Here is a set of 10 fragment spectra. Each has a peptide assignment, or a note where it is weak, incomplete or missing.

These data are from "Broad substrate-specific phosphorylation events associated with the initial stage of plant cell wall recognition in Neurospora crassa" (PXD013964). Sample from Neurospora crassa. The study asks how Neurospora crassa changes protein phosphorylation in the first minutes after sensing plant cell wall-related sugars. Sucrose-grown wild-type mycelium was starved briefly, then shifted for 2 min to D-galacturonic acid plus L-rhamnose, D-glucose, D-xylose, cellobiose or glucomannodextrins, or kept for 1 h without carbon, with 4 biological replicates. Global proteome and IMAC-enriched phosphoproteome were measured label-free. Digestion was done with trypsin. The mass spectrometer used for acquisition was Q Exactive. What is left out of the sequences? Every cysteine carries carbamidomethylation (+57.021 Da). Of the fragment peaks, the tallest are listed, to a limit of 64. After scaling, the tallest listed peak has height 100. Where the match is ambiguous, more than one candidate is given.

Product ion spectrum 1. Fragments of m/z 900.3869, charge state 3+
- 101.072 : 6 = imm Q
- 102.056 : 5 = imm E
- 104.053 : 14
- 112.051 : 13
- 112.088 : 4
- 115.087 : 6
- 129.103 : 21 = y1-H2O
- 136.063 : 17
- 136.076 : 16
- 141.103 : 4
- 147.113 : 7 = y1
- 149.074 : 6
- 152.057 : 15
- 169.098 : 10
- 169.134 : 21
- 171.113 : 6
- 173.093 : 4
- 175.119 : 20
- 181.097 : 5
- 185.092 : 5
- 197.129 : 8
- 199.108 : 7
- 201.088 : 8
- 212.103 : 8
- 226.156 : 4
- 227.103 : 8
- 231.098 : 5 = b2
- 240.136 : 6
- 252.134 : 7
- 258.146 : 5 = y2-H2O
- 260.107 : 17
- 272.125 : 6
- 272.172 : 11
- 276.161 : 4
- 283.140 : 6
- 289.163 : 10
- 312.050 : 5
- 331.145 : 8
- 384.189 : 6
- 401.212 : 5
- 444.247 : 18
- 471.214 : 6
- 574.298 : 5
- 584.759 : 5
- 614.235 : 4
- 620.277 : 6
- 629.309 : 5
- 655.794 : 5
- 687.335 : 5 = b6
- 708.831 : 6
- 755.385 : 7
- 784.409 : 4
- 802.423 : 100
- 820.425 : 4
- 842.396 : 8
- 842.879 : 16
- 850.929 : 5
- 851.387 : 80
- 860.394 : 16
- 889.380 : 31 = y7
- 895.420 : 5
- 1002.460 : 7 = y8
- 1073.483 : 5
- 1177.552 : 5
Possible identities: {"TEQKEAT[Phospho]TEGEAAAEAIPEEEEEK": "50%", "TEQKEATT[Phospho]EGEAAAEAIPEEEEEK": "35%"}

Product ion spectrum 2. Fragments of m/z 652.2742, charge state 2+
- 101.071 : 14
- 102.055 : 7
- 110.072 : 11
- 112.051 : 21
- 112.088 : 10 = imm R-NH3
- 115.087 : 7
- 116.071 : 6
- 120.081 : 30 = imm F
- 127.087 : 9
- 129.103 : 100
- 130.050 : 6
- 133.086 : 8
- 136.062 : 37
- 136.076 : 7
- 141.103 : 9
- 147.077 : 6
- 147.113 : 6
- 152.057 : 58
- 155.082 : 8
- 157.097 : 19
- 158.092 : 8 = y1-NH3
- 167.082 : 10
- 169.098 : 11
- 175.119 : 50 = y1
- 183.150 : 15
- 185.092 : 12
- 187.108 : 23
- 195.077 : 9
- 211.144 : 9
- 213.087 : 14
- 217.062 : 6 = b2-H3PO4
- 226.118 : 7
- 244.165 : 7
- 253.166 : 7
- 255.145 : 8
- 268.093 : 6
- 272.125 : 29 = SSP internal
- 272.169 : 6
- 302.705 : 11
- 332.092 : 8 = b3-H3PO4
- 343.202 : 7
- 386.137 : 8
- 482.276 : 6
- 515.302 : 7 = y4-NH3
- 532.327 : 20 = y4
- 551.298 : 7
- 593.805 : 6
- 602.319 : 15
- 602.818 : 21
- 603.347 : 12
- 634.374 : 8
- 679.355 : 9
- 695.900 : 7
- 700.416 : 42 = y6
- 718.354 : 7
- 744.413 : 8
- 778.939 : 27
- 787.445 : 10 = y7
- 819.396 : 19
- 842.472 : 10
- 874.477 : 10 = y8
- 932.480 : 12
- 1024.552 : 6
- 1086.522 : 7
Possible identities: {"M[Oxidation]S[Phospho]DSSPAPLFR": "98%"}
Modified residues: oxidation on M1 and phosphorylation on S2
Elemental formula: C52H83N14O21PS
Error: +1.8 ppm
Share of listed intensity explained: 25%
Cleavages seen: 5 of 10

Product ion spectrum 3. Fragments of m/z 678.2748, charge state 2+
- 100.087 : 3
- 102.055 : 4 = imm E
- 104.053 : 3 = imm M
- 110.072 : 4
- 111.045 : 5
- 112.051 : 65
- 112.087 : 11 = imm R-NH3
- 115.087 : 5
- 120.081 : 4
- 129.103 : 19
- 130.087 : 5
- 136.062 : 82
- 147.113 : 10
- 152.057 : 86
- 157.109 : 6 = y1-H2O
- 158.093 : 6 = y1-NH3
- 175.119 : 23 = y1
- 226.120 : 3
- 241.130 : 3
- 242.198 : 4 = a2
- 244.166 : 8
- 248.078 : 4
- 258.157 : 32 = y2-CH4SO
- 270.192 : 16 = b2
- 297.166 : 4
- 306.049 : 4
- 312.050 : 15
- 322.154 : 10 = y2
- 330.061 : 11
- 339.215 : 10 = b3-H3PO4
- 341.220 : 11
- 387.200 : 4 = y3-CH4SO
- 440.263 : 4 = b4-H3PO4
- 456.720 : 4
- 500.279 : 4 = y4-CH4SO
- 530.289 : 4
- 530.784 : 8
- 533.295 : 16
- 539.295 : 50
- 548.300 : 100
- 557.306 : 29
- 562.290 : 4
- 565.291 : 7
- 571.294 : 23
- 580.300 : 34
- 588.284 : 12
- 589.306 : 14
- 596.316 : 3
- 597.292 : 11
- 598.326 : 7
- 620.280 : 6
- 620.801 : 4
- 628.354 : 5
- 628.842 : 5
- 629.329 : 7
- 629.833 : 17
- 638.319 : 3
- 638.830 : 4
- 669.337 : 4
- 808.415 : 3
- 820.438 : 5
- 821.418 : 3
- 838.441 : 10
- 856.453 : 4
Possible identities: {"RLS[Phospho]TSS[Phospho]IEM[Oxidation]R": "35%", "RLS[Phospho]TS[Phospho]SIEM[Oxidation]R": "30%", "RLST[Phospho]S[Phospho]SIEM[Oxidation]R": "5%", "RLST[Phospho]SS[Phospho]IEM[Oxidation]R": "5%"}

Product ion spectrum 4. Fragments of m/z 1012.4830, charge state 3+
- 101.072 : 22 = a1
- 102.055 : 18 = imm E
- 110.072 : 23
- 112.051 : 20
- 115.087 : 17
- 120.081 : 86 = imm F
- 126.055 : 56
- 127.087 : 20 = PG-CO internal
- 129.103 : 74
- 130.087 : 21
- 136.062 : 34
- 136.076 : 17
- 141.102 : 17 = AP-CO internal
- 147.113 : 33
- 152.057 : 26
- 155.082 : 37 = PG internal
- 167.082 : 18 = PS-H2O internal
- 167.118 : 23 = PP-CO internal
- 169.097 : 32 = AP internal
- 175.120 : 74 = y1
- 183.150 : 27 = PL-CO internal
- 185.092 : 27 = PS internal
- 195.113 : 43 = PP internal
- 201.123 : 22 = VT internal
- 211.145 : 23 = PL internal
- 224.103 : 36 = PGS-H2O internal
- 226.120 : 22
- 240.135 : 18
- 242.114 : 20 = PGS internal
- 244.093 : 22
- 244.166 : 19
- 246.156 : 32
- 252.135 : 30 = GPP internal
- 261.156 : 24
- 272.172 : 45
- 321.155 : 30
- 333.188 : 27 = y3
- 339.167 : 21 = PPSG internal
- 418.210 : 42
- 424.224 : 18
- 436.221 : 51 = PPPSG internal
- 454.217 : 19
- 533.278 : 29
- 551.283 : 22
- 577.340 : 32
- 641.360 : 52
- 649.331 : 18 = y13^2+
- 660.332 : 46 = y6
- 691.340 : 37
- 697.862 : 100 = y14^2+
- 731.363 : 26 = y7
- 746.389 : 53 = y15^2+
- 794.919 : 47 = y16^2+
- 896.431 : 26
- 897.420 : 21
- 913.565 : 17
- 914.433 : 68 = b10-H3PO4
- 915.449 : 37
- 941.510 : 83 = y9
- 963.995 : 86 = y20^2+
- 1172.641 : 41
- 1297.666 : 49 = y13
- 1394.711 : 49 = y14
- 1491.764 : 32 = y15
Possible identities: {"QGT[Phospho]PGSVTGFPPPSGPPPPGMAPLAPTEGTR": "50%", "QGTPGS[Phospho]VTGFPPPSGPPPPGMAPLAPTEGTR": "25%", "QGTPGSVT[Phospho]GFPPPSGPPPPGMAPLAPTEGTR": "10%"}

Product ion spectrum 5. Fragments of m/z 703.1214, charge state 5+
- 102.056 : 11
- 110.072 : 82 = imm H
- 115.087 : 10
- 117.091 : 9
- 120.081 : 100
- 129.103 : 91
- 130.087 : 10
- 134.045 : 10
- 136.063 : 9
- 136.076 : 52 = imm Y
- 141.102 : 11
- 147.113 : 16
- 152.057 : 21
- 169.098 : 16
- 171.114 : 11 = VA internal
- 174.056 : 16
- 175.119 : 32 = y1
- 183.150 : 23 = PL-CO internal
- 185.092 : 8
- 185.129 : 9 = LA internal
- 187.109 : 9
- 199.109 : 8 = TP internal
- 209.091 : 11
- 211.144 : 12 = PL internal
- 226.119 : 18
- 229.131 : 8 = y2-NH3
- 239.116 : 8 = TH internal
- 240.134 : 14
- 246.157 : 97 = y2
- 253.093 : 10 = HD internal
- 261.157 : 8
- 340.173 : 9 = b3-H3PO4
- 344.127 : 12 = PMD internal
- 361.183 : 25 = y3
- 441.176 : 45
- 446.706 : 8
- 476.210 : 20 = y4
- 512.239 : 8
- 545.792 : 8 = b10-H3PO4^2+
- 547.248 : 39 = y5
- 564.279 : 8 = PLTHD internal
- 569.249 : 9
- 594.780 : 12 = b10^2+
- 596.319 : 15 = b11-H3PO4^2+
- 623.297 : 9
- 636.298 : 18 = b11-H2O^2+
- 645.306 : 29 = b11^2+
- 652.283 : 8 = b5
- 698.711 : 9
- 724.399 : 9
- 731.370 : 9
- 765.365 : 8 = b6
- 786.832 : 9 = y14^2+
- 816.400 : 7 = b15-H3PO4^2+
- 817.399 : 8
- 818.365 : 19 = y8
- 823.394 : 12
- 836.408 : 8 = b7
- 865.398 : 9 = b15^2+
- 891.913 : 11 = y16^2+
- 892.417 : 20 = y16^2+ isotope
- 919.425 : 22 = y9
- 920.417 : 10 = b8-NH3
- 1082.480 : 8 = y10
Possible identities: {"RNS[Phospho]TLLATHNTPPMDPLTHDHYTGDVADDAR": "80%", "RNST[Phospho]LLATHNTPPMDPLTHDHYTGDVADDAR": "20%"}

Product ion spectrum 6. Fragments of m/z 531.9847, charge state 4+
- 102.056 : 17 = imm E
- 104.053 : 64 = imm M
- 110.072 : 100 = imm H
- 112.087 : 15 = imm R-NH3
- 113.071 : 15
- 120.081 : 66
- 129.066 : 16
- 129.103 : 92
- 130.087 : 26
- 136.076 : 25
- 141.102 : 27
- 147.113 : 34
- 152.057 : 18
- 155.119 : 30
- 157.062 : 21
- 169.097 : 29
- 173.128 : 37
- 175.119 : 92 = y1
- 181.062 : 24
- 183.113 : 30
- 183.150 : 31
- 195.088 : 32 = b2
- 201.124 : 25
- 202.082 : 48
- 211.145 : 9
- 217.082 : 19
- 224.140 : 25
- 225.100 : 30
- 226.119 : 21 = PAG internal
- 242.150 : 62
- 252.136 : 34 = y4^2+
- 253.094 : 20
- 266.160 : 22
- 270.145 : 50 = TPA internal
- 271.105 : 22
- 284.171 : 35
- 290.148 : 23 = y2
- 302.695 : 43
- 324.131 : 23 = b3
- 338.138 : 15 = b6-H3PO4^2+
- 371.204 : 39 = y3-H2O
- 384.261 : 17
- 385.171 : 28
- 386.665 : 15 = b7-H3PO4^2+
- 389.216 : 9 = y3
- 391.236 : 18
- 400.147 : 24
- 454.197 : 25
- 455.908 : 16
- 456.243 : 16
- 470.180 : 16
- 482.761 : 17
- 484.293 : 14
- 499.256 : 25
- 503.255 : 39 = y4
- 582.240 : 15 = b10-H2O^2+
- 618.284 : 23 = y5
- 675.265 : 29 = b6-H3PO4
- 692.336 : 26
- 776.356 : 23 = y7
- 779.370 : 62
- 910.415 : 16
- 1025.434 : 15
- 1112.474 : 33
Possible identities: {"GHEMHT[Phospho]PPLTPAGTDNVDR": "98%"}
Modified residues: phosphorylation on T6
Elemental formula: C85H134N27O33PS
Error: +0.1 ppm
Share of listed intensity explained: 35%
Cleavages seen: 8 of 18

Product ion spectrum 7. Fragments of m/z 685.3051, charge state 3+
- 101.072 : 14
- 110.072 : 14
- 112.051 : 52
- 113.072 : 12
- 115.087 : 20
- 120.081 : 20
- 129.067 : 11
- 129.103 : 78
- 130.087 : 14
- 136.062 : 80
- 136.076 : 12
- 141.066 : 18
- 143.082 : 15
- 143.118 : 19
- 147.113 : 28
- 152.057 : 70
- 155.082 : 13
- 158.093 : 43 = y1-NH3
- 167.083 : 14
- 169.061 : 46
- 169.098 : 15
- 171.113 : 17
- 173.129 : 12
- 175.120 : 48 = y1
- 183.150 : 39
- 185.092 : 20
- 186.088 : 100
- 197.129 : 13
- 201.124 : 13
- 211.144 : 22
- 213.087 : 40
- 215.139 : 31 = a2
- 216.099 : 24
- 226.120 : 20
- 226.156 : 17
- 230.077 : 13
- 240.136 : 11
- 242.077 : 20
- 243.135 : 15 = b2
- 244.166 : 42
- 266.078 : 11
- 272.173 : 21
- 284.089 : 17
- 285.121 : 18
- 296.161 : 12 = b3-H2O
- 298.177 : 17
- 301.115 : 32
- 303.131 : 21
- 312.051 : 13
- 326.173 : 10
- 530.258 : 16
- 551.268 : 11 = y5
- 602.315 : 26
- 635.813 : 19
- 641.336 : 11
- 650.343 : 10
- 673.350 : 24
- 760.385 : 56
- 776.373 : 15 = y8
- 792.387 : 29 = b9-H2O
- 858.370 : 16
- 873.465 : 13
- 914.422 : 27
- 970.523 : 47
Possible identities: {"EIAVDGGAPDVSS[Phospho]PGASTMGR": "40%", "EIAVDGGAPDVS[Phospho]SPGASTMGR": "20%"}

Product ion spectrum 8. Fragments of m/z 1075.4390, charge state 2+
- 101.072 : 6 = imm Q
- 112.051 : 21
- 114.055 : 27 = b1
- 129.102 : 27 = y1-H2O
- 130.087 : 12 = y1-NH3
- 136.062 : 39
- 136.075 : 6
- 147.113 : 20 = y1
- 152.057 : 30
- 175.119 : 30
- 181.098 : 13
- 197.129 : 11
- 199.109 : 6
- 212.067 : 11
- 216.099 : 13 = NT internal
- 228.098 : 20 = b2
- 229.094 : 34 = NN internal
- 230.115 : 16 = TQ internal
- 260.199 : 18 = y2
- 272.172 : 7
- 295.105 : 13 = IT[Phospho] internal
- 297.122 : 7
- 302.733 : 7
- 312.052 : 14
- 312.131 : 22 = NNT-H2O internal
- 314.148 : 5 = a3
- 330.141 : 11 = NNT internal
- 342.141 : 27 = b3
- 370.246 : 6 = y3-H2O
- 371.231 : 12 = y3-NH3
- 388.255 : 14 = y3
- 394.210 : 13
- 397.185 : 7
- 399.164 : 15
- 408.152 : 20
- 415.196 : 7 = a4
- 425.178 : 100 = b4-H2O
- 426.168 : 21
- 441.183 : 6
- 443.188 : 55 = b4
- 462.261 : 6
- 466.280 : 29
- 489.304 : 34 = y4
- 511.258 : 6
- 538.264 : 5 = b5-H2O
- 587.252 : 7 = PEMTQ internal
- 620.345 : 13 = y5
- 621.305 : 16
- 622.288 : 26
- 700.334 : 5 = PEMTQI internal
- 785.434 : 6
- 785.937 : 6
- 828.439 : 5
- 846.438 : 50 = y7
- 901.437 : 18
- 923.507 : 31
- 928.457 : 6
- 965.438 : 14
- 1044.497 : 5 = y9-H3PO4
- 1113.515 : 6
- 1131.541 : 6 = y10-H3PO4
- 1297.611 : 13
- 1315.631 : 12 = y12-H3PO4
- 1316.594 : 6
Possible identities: {"[Acetyl]-ANNTIT[Phospho]PSSS[Phospho]EPEMTQIK": "70%", "[Acetyl]-ANNTIT[Phospho]PSS[Phospho]SEPEMTQIK": "20%"}

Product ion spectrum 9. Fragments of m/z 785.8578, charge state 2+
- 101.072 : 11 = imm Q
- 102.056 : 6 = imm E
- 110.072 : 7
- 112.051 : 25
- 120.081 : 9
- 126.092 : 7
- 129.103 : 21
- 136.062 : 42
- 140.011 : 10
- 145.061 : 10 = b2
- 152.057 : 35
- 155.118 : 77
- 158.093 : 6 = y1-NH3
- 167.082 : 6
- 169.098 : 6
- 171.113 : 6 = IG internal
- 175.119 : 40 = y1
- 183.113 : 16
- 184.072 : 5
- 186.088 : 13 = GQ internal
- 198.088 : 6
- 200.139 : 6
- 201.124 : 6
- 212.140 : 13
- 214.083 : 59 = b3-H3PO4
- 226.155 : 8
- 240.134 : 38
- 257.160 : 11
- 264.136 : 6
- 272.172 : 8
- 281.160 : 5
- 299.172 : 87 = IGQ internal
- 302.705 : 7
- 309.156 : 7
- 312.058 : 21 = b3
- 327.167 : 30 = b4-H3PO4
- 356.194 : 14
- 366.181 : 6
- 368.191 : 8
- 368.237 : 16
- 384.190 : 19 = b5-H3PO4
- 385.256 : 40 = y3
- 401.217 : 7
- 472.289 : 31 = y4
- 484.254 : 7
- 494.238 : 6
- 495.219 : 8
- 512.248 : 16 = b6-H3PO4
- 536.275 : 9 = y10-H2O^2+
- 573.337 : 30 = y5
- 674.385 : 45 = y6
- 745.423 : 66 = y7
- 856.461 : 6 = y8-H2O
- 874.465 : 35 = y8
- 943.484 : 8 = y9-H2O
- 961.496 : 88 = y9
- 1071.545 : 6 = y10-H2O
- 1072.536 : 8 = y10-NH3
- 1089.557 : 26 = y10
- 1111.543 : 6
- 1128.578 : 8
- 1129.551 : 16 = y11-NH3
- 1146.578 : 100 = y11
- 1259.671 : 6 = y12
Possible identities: {"SGS[Phospho]IGQSEATTSPLR": "95%"}
Modified residues: phosphorylation on S3
Elemental formula: C60H104N19O28P
Error: -1.6 ppm
Share of listed intensity explained: 64%
Cleavages seen: 12 of 14

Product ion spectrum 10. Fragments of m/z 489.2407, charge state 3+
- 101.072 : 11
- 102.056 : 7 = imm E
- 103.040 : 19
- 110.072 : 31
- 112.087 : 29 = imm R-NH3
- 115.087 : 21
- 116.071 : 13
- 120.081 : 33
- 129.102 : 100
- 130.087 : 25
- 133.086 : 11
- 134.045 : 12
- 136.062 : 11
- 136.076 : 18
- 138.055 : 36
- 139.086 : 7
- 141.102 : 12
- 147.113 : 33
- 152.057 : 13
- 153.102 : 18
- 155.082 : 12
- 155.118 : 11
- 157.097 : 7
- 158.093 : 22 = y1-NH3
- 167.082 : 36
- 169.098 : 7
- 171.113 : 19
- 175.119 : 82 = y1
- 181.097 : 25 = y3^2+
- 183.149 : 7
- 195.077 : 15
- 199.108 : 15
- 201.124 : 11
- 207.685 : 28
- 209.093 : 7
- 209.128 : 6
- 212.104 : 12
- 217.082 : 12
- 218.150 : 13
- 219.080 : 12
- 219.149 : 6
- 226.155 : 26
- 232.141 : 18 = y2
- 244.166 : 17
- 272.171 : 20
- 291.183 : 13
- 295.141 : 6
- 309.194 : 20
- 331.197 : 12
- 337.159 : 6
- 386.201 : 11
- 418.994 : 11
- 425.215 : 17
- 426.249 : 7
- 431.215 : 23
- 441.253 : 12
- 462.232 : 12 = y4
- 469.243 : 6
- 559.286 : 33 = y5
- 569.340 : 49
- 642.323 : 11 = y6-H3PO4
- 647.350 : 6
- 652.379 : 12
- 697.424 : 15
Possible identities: {"KIAPTNTT[Phospho]PTEGR": "85%", "KIAPTNT[Phospho]TPTEGR": "5%"}
Modified residues: phosphorylation on T8
Elemental formula: C58H101N18O24P
Error: +2.0 ppm
Share of listed intensity explained: 20%
Cleavages seen: 5 of 12